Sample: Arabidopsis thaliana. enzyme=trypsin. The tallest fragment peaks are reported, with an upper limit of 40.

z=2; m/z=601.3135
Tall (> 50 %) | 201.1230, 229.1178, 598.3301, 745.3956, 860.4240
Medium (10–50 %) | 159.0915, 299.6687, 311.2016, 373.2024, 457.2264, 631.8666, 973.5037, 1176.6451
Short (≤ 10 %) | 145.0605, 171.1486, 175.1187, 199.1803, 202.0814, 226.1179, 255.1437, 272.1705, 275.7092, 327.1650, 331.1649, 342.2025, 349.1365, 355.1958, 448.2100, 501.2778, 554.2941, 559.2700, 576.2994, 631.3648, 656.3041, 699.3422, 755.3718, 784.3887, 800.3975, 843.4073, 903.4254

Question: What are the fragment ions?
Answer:
| m/z | ion |
|---|---|
| 175.1187 | y1 +R |
| 272.1705 | y2 +P |
| 501.2778 | y4 +QT |
| 598.3301 | y5 +P |
| 299.6687 | y5(2+) |
| 745.3956 | y6 +F |
| 373.2024 | y6(2+) |
| 860.4240 | y7 +D |
| 973.5037 | y8 +L |
| 229.1178 | b2 +DL |
| 342.2025 | b3 +L |
| 457.2264 | b4 +D |
| 255.1437 | y2-17 |
| 843.4073 | y7-17 |
| 201.1230 | a2 |
| 226.1179 | PQ internal |
| 327.1650 | PQT internal |

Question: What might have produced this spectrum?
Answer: DLLDFPQTPR
Chance of being right: 99%

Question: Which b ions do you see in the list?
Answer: b2, b3 and b4.

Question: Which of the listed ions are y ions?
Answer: y1, y2, y4, y5, y6, y7 and y8.